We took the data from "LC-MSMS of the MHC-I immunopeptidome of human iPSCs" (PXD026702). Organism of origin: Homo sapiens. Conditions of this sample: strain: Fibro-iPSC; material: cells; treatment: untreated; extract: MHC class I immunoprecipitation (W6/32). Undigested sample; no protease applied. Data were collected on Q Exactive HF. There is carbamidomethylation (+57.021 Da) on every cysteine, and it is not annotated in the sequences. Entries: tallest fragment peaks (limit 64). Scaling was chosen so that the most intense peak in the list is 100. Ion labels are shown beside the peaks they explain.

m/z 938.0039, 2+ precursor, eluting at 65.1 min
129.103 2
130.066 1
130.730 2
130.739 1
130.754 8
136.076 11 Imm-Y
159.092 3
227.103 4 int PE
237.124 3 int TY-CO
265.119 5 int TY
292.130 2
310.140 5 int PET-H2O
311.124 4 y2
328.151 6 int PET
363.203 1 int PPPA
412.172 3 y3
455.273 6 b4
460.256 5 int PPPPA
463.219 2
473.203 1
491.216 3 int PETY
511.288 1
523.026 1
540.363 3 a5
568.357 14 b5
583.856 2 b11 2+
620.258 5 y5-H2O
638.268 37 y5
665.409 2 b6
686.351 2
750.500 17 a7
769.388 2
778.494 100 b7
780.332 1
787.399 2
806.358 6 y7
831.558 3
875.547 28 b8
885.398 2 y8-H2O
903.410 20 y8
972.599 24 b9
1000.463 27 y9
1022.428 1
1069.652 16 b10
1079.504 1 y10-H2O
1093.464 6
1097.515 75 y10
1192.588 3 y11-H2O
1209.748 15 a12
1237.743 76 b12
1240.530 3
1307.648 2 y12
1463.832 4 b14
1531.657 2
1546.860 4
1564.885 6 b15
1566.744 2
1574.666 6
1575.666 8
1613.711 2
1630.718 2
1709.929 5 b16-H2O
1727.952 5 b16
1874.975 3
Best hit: GIQRIPLPPPPAPETYE - 99%
Elemental formula: C87H135N21O25
Calculated monoisotopic mass: 1873.9938 Da
Share of listed intensity explained: 88%
Protein: KH domain-containing, RNA-binding, signal transduction-associated protein 1 (KHDRBS1, Q07666)
Protein positions: 351-367
Precursor neutral mass: 1873.993 Da
Residues the ladder does not order: G1-R4, P13-E14
Probable co-eluting peptide: AQHDEAQQNAFYQVLN (2+, m/z 938.43): b7 780.332, b9 1022.428, b10 1093.464, b11 1240.530, b13 1531.657, b14 1630.718